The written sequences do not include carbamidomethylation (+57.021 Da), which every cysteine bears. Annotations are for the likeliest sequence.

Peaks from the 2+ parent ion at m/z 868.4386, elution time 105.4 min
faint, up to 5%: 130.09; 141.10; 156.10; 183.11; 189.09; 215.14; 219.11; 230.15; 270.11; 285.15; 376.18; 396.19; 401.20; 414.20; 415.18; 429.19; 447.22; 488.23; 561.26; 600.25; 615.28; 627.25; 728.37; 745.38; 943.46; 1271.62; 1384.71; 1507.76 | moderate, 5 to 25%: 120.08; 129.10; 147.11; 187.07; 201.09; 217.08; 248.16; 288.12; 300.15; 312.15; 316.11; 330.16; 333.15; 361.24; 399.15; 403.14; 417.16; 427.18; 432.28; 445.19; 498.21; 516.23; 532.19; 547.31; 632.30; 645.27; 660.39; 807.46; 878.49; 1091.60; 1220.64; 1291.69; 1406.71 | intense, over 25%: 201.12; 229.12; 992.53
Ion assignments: 201.12 = a2; 229.12 = b2; 992.53 = y9; 217.08 = internal-TD; 432.28 = y4; 1091.60 = y10; 547.31 = y5; 288.12 = internal-TDA; 807.46 = y7; 248.16 = y2; 120.08 = immonium F; 660.39 = y6; 878.49 = y8; 417.16 = internal-TDAE; 201.09 = internal-AE; 516.23 = b5; 1220.64 = y11; 316.11 = internal-DAE; 330.16 = b3; 300.15 = internal-AEV; 361.24 = y3; 445.19 = b4; 129.10 = y1-H2O; 1291.69 = y12; 333.15 = internal-NAF; 147.11 = y1; 312.15 = b3-H2O; 645.27 = b6; 187.07 = internal-DA; 498.21 = b5-H2O; 427.18 = b4-H2O; 1406.71 = y13; 401.20 = internal-ITDA; 447.22 = internal-AFLD; 488.23 = a5; 215.14 = internal-IT; 1507.76 = y14; 219.11 = internal-AF; 376.18 = internal-FLD; 130.09 = y1-NH3; 627.25 = b6-H2O; 415.18 = internal-DAEV; 189.09 = internal-TD-CO; 230.15 = y2-H2O; 270.11 = internal-TDA-H2O; 414.20 = internal-AEVN
Candidate: DITDAEVNAFLDALTK
Posterior probability: 99%
Not ruled out: -
PTMs: none
Molecular formula: C76H122N18O28
Calculated mass: 1734.8676 Da
Bond coverage: 14 of 15
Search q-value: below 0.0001
Organism: Nitrospira moscoviensis
Precursor neutral mass: 1734.863 Da
Residues whose order the peaks leave open: D1-I2

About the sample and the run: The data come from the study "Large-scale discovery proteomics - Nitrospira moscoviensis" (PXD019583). Organism: Nitrospira moscoviensis. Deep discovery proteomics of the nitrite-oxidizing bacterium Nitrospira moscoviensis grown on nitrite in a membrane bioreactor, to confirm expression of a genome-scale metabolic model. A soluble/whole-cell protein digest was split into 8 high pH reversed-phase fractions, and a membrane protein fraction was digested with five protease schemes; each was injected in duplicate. Sample conditions: run type: fraction series; strain: M-1; genome: NZ_CP011801.1; material: cells; medium: NOB mineral salts medium with nitrite; setting: membrane bioreactor, steady state; extract: soluble protein fraction, high pH reversed-phase fractionated; fraction: high pH fraction 6. Protease: trypsin. Data were collected on Q Exactive.